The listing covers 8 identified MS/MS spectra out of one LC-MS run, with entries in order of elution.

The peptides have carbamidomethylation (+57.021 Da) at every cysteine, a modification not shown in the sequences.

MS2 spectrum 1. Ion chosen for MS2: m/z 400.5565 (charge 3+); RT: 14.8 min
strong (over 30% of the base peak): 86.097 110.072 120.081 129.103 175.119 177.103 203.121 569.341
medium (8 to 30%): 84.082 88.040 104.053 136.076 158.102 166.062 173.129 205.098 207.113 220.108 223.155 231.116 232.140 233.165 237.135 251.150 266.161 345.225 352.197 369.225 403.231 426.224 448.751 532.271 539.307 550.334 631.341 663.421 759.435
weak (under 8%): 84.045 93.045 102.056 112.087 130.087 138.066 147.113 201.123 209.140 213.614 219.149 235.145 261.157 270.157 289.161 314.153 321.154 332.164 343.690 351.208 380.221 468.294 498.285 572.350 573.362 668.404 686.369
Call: GFVHKVELDR (secure, 99%)
Formula: C54H86N16O15; Cleavages seen: 7 of 9; Species: Mus musculus; Measured neutral mass: 1198.648 Da
Labelled peaks:
  175.119 y1
  403.231 y3
  532.271 y4
  631.341 y5
  759.435 y6
  380.221 y6²⁺
  448.751 y7²⁺
  498.285 y8²⁺
  205.098 b2
  177.103 a2
  209.140 VH-CO internal
  237.135 VH internal
  266.161 HK internal
  84.045 immonium E-H2O
  84.082 immonium K-NH3
  86.097 immonium L/I
  88.040 immonium D
  102.056 immonium E
  110.072 immonium H
  112.087 immonium R-NH3
  120.081 immonium F

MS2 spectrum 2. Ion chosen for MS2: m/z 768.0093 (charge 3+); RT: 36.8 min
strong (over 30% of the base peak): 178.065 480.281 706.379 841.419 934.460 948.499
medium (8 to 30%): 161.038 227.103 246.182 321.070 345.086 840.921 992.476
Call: CCDSVSEDCIKELPEYAVK (probable, 90%)
Formula: C95H152N24O36S3; Cleavages seen: 6 of 18; Species: Bos taurus; Measured neutral mass: 2301.006 Da
Labelled peaks:
  246.182 y2
  480.281 y4
  706.379 y6
  948.499 y8
  840.921 y14²⁺
  321.070 b2

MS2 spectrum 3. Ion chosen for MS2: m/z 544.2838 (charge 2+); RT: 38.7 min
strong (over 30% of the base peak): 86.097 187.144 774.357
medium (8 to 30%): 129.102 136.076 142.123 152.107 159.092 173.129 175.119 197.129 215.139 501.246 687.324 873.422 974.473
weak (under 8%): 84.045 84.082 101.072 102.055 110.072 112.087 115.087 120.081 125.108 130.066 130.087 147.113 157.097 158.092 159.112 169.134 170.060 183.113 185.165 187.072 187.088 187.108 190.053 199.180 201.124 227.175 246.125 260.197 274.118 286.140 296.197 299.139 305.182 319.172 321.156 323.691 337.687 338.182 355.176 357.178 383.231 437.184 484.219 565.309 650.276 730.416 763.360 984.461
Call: LTVSWYYR (secure, 99%)
Formula: C53H74N12O13; Cleavages seen: 7 of 7; Species: Mus musculus; Measured neutral mass: 1086.553 Da
Labelled peaks:
  175.119 y1
  338.182 y2
  501.246 y3
  687.324 y4
  774.357 y5
  873.422 y6
  974.473 y7
  215.139 b2
  158.092 y1-NH3
  321.156 y2-NH3
  484.219 y3-NH3
  197.129 b2-H2O
  296.197 b3-H2O
  383.231 b4-H2O
  187.144 a2
  159.112 VS-CO internal
  173.129 TV-CO internal
  183.113 TV-H2O internal
  187.108 VS internal
  201.124 TV internal
  246.125 SW-CO internal
  274.118 SW internal
  437.184 SWY internal
  86.097 immonium L/I
  112.087 immonium R-NH3
  136.076 immonium Y
  159.092 immonium W

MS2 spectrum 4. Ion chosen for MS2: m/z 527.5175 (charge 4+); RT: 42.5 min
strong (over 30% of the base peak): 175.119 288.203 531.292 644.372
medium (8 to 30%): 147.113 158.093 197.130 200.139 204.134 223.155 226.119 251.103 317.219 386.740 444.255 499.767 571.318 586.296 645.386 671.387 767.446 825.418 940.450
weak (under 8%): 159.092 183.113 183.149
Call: NIRDSLNDYEDKLQDLR (secure, 99%)
Formula: C88H143N27O33; Cleavages seen: 8 of 16; Species: Mus musculus; Measured neutral mass: 2106.041 Da
Labelled peaks:
  175.119 y1
  288.203 y2
  531.292 y4
  644.372 y5
  386.740 y6²⁺
  444.255 y7²⁺
  940.450 y15²⁺
  586.296 b5
  158.093 y1-NH3
  499.767 y8-H2O²⁺
  200.139 a2

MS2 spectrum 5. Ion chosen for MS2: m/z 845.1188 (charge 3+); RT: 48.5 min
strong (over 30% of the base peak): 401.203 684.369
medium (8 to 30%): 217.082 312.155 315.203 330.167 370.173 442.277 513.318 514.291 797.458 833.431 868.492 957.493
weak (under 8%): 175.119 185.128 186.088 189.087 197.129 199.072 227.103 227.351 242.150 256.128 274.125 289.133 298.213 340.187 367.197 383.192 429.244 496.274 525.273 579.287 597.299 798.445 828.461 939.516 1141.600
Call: DTIALLCKPEPELNAAIPSANPAK (probable, 90%)
Formula: C111H185N29O36S; Cleavages seen: 10 of 23; Species: Mus musculus; Measured neutral mass: 2532.335 Da
Labelled peaks:
  315.203 y3
  429.244 y4
  684.369 y7
  797.458 y8
  868.492 y9
  217.082 b2
  330.167 b3
  401.203 b4
  514.291 b5
  1141.600 b10
  833.431 b15²⁺
  199.072 b2-H2O
  312.155 b3-H2O
  383.192 b4-H2O
  496.274 b5-H2O
  189.087 a2
  185.128 IA internal
  186.088 NA internal
  227.103 PE internal
  256.128 PSA internal
  274.125 LC internal
  289.133 CK internal
  298.213 IAL internal
  340.187 PEL internal
  370.173 PSAN internal

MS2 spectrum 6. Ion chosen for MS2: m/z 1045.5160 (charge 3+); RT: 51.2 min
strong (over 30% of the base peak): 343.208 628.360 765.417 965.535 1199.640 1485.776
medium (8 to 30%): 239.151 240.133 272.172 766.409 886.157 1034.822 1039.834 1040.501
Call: QKTGLDSPTGFDSSDITANSFTVHWVAPR (probable, 90%)
Formula: C138H208N38O46; Cleavages seen: 7 of 28; Species: Mus musculus; Measured neutral mass: 3133.526 Da
Labelled peaks:
  272.172 y2
  343.208 y3
  628.360 y5
  765.417 y6
  965.535 y8
  1199.640 y10
  1485.776 y13
  239.151 b2-H2O
  240.133 b2-NH3
  1039.834 parent-NH3³⁺

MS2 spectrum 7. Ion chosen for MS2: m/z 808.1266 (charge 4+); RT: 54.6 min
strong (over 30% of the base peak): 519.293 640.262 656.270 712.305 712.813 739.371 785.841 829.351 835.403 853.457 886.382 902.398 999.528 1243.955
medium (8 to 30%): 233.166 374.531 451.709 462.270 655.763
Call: KYCGSGFHGSDNLFSNM(+15.99)QALFIGYGPAFK (probable, 90%)
Formula: C147H209N37O42S2; Cleavages seen: 10 of 28; Species: Mus musculus; Measured neutral mass: 3228.477 Da
Labelled peaks:
  462.270 y4
  519.293 y5
  739.371 y7
  999.528 y9
  655.763 b12²⁺
  712.305 b13²⁺
  785.841 b14²⁺
  829.351 b15²⁺
  886.382 b16²⁺
  640.262 b17³⁺
  656.270 b12²⁺+i
  712.813 b13²⁺+i

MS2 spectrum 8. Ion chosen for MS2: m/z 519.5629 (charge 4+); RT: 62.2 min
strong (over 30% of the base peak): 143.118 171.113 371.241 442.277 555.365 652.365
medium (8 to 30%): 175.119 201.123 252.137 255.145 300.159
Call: AVEVATVVIQPTALQLAVPR (probable, 90%)
Formula: C94H163N25O27; Cleavages seen: 6 of 19; Species: Mus musculus; Measured neutral mass: 2074.222 Da
Labelled peaks:
  175.119 y1
  371.241 y3
  442.277 y4
  555.365 y5
  171.113 b2
  300.159 b3
  255.145 y2-NH3
  652.365 b7-H2O
  143.118 a2
  201.123 TV internal

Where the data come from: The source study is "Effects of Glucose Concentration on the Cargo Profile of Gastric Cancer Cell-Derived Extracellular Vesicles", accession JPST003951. Sample source (organism): Mus musculus. Digest: trypsin. The mass spectrometer used for acquisition was Q Exactive.